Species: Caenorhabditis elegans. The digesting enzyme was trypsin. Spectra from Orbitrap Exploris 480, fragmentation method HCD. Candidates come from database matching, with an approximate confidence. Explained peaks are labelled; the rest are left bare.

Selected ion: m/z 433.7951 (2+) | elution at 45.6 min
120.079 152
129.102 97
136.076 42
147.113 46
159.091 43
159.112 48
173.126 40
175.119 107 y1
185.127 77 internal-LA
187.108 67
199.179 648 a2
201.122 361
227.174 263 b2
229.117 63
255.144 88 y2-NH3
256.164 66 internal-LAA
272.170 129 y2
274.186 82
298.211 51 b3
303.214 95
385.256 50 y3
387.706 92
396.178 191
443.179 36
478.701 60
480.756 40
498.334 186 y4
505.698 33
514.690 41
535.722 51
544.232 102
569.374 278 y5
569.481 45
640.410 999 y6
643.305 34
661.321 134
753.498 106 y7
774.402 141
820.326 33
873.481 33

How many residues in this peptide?
It has 8 residues.

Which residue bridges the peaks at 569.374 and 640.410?
Taking the difference yields 71.036, in agreement with alanine (A), residue mass 71.037.

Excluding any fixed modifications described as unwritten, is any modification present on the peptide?
No, none.

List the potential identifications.
LLAALIPR
Assignment confidence: 0.99